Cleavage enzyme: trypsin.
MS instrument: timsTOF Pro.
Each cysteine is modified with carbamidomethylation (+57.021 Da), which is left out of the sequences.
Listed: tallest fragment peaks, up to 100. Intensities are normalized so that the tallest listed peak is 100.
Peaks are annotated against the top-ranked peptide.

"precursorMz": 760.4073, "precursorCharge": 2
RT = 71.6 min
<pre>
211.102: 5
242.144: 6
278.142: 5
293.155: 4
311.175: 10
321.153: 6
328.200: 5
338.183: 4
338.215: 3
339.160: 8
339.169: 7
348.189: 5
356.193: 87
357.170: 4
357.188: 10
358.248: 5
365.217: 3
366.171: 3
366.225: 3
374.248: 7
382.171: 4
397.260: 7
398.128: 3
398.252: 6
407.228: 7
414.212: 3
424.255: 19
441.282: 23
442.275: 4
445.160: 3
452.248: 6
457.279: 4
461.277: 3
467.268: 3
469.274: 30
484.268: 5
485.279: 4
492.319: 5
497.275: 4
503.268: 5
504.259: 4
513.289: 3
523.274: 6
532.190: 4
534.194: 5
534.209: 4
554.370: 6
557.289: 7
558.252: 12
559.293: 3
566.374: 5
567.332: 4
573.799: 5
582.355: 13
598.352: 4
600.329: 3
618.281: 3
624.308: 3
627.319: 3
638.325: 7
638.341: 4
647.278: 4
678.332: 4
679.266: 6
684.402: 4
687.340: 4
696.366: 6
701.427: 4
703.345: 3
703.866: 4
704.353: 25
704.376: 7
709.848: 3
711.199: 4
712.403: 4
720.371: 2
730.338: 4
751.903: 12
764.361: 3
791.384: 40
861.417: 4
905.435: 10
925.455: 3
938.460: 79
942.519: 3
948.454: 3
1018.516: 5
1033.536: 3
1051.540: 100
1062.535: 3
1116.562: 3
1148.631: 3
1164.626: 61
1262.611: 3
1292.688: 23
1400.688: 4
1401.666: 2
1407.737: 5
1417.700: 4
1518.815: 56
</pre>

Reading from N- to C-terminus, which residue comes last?
Lysine, symbol K.

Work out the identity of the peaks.
y(3) +HLK at 397.260 | y(4) +C at 557.289 | y(5) +F at 704.353 | y(6) +S at 791.384 | y(7) +F at 938.460 | y(8) +I at 1051.540 | y(9) +I at 1164.626 | y(10) +Q at 1292.688 | y(11)^2 +N at 703.866 | b(3) +LNQ at 356.193 | b(4) +I at 469.274 | b(5) +I at 582.355 | y(5)-17 at 687.340 | y(8)-18 at 1033.536 | y(9)-18^2 at 573.799 | y(10)-17^2 at 638.325 | b(3)-18 at 338.183 | b(3)-17 at 339.169 | b(4)-17 at 452.248 | b(6)-17 at 712.403 | a(3) at 328.200 | a(4) at 441.282 | a(5) at 554.370 | parent-17^2 at 751.903 | internal IFS at 348.189 | internal IIFS at 461.277 | internal FCHL at 558.252

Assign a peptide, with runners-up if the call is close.
LNQIIFSFCHLK - very strong, 99%

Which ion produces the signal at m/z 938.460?
The signal at m/z 938.460 corresponds to y(7), namely the last 7 residues (FSFCHLK), charge 1+.

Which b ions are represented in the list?
b3, b4 and b5.

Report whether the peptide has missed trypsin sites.
Zero.

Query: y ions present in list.
y3, y4, y5, y6, y7, y8, y9, y10 and y11.